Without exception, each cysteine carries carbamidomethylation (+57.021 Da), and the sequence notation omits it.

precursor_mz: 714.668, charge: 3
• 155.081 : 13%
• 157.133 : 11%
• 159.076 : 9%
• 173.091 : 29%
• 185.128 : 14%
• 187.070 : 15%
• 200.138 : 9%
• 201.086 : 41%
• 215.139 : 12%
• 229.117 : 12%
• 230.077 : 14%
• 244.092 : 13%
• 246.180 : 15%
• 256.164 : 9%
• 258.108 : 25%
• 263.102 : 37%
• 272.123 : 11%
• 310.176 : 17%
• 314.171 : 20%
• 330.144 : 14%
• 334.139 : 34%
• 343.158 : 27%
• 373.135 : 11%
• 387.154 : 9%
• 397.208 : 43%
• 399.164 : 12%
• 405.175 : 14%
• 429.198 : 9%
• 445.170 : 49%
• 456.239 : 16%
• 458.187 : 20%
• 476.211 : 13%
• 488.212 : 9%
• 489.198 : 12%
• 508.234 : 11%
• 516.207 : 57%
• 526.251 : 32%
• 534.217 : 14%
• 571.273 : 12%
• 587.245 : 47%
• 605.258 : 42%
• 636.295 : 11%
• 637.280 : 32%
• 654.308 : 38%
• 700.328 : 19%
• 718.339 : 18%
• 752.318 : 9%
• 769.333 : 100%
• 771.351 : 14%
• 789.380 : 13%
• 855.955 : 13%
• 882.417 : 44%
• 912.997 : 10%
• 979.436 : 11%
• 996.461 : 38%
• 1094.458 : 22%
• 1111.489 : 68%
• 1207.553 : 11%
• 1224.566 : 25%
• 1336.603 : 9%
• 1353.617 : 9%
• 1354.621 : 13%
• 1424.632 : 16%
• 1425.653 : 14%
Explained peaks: 310.176 [y2], 397.208 [y3], 526.251 [y4], 654.308 [y5], 769.333 [y6], 882.417 [y7], 996.461 [y8], 1111.489 [y9], 1224.566 [y10], 1353.617 [y11], 201.086 [b2], 534.217 [b5], 605.258 [b6], 718.339 [b7], 789.380 [b8], 508.234 [y4-H2O], 636.295 [y5-H2O], 637.280 [y5-NH3], 979.436 [y8-NH3], 1094.458 [y9-NH3], 1207.553 [y10-NH3], 1336.603 [y11-NH3], 330.144 [b3-H2O], 445.170 [b4-H2O], 516.207 [b5-H2O], 587.245 [b6-H2O], 700.328 [b7-H2O], 173.091 [a2], 157.133 [internal-AI-CO], 159.076 [internal-DA-CO], 185.128 [internal-AI], 187.070 [internal-DA], 229.117 [internal-LD], 230.077 [internal-DN], 244.092 [internal-DQ], 256.164 [internal-AAI], 258.108 [internal-QE], 263.102 [internal-FD], 314.171 [internal-IAE], 334.139 [internal-AFD], 343.158 [internal-LDN], 373.135 [internal-DQE], 405.175 [internal-AFDA], 429.198 [internal-AELD], 458.187 [internal-DNLD], 1354.621 [y11 iso1]
Best hit: EAFDAAIAELDNLDQESYK [0.99]
PTMs: none
Molecular formula: C93H140N22O36
Monoisotopic mass: 2140.9801 Da
Share of listed intensity explained: 84%
Cleavages seen: 14 of 18
Protein's organism: Mytilus edulis
Observed mass: 2140.982 Da
Order not fixed by the main ion series: E1-A2, F3-A5, Y18-K19

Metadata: The origin of the sample is Mytilus edulis. Conditions of this sample: material: digestive gland mitochondria; extract: phosphoprotein enrichment; treatment: normoxic control. Digestion: trypsin. MS/MS acquired on Q Exactive.